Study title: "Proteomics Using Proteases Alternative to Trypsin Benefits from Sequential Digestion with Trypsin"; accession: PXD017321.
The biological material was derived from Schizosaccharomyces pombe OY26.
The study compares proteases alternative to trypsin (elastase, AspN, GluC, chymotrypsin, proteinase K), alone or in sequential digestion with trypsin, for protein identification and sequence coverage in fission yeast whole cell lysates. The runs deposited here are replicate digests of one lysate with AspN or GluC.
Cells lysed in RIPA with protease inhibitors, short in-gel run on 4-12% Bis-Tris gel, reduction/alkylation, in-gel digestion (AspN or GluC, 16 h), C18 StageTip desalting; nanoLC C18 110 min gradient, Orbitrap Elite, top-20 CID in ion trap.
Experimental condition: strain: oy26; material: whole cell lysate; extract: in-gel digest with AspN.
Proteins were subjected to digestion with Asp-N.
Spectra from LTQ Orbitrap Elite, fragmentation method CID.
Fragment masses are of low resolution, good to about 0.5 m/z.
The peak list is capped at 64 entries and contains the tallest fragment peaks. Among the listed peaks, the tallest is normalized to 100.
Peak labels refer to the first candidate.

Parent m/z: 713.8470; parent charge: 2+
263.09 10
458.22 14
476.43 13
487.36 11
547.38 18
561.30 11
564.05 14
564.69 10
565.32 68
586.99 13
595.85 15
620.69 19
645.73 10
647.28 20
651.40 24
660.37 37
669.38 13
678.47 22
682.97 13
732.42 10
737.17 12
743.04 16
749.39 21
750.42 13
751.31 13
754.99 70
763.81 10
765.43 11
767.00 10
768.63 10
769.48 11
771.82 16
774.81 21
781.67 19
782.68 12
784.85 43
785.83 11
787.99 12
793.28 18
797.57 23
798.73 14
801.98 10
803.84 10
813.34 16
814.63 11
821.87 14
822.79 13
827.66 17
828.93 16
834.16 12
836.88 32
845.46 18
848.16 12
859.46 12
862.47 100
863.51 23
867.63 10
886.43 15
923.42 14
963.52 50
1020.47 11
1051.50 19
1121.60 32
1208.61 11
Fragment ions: 565.32 y6, 678.47 y7 +I, 923.42 y9 +NM, 1051.50 y10 +K, 263.09 b2 +DF, 749.39 b6, 862.47 b7 +I, 963.52 b8 +T, 1020.47 b9 +G, 1121.60 b10 +T, 1208.61 b11 +S, 487.36 b4-17, 732.42 b6-17, 845.46 b7-17, 660.37 y7-18 or b12-18^2, 750.42 b6 isotope, 863.51 b7 isotope
Candidates, best first:
#1 DFIKNMITGTSQ[Deamidated]A (99%)
Modifications: deamidation on Q12; Mass error: -1.1 ppm; Share of listed intensity explained: 38%; Backbone bonds with an ion: 9 of 12; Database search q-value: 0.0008; Precursor neutral mass: 1425.679 Da